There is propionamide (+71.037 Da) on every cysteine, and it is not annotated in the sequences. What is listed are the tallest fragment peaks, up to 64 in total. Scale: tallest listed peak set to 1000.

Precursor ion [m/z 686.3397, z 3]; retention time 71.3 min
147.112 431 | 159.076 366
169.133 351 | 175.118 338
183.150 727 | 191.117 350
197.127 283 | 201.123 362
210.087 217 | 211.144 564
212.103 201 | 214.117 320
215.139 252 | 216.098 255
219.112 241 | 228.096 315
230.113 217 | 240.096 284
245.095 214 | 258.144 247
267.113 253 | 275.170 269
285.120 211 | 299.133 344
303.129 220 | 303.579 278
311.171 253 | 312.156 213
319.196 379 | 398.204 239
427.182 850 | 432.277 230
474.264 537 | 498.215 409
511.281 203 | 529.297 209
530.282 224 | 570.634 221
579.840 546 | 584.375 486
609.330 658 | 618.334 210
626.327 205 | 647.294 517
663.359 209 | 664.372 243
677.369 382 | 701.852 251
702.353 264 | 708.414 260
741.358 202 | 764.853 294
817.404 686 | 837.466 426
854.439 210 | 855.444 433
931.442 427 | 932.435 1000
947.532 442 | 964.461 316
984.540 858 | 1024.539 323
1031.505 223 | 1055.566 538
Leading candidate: TNSLLPVDDAVN(deam)GLNEEQK
Confidence: probable
Elemental formula: C86H141N23O35
Monoisotopic mass: 2055.9960 Da
Share of listed intensity explained: 31%
Cleavages seen: 9 of 18
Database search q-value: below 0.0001
Protein match: Isovaleryl-CoA dehydrogenase, mitochondrial (IVD, Q3SZI8)
Residues: 32-50
Precursor neutral mass: 2055.997 Da
Annotation: y1 at 147.112, b2 at 216.098, y2-NH3 at 258.144, y2 at 275.170, b3-H2O at 285.120, b3 at 303.129, PVD internal at 312.156, b4-H2O at 398.204, PVDD internal at 427.182, PVDDA internal at 498.215, b5-H2O at 511.281, b5 at 529.297, b6-NH3 at 609.330, y5 at 647.294, y14^2 at 764.853, y7 at 817.404, y8 at 932.435, y9 at 1031.505

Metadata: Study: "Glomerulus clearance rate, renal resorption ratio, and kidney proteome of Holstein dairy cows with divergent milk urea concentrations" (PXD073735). The sample was prepared from Bos taurus. Recorded for this sample: strain: German Holstein; material: kidney cortex and medulla; medium: total mixed ration, 15% crude protein. enzyme=trypsin. Instrument of acquisition: Q Exactive HF.